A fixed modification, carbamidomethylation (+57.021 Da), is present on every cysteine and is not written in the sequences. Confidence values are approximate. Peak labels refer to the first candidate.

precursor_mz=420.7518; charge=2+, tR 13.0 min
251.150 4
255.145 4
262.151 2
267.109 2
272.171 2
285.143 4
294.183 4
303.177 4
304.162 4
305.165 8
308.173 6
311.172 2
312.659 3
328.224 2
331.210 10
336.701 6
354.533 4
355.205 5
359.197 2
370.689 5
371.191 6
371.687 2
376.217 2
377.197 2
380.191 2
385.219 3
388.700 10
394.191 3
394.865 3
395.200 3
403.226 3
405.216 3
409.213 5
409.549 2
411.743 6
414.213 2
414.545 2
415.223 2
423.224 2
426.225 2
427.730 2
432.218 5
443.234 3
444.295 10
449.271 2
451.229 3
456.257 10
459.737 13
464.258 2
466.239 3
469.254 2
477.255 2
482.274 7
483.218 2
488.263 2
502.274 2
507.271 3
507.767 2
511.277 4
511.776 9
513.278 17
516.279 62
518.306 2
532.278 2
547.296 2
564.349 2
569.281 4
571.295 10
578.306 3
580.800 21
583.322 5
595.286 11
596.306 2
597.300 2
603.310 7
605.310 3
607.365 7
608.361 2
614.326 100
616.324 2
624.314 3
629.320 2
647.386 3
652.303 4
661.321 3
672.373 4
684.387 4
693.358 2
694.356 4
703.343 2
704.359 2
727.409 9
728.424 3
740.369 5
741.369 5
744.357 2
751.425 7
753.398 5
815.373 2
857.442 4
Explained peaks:
  272.171 y2 +PR
  456.257 y4 +PS
  513.278 y5 +G
  614.326 y6 +T
  727.409 y7 +I
  328.224 b3 +IIT
  255.145 y2-NH3
  597.300 y6-NH3
  355.205 y7-H2O^2
  411.743 parent-H2O^2
Matches:
#1 IITGPSPR	very strong
Modified residues: none
Chemical formula: C37H65N11O11
Matched intensity: 27%
Bonds covered: 5 of 7
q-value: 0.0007
Source protein: NADH:ubiquinone reductase (non-electrogenic) (MXAN_1442, Q1DCC4)
Location: 415-422
Observed mass: 839.489 Da
Likely interfering peptide: HKADEAYLVGR, charge 3, m/z 420.22; its peaks: y3 331.210, y4 444.295, b6 652.303, b7 815.373

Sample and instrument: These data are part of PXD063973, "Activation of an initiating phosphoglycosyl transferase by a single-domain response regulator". Sample organism: Myxococcus xanthus DK 1622. The digesting enzyme was trypsin. Data were collected with HCD fragmentation on Orbitrap Exploris 480.